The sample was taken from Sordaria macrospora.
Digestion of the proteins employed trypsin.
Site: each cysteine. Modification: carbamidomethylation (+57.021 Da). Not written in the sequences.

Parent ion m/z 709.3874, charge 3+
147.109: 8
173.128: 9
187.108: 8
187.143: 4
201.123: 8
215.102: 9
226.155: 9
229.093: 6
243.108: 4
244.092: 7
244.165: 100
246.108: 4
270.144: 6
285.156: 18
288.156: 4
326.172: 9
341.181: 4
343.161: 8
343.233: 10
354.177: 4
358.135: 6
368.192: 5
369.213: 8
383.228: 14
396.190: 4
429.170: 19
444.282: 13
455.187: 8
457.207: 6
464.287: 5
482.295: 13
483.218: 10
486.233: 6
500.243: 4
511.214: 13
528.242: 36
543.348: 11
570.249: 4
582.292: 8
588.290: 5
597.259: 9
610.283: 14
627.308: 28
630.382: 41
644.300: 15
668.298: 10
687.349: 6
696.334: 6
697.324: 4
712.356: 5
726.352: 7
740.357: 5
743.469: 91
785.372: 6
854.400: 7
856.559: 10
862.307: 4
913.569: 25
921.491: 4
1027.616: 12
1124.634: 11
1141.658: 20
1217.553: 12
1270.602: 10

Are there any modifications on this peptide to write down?
No modification to report.

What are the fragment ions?
244.165 -> y2, 343.233 -> y3, 444.282 -> y4, 543.348 -> y5, 630.382 -> y6, 743.469 -> y7, 856.559 -> y8, 913.569 -> y9, 1027.616 -> y10, 1141.658 -> y11, 215.102 -> b2, 343.161 -> b3, 457.207 -> b4, 528.242 -> b5, 627.308 -> b6, 785.372 -> b8, 1270.602 -> b13, 226.155 -> y2-H2O, 1124.634 -> y11-NH3, 511.214 -> b5-NH3, 610.283 -> b6-NH3, 696.334 -> b7-H2O, 854.400 -> b9-H2O, 187.108 -> a2, 500.243 -> a5, 173.128 -> int. SL-CO, 201.123 -> int. SL, 229.093 -> int. NN, 243.108 -> int. QN, 244.092 -> int. DQ, 246.108 -> int. SAS, 270.144 -> int. SVT-H2O, 285.156 -> int. NAV, 288.156 -> int. SVT, 358.135 -> int. DQN, 429.170 -> int. DQNA

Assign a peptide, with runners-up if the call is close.
1. VDQNAVSASLNNGILSVTVPK	very high, 99%

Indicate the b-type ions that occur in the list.
b2, b3, b4, b5, b6, b8 and b13.

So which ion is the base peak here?
At m/z 244.165 the ion is y2, which denotes the last 2 residues (PK), charge 1+.

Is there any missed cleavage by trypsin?
Count: 0.

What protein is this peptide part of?
SHSP domain-containing protein (SMACR_04230, A0A8S8ZTD5), residues 194 to 214.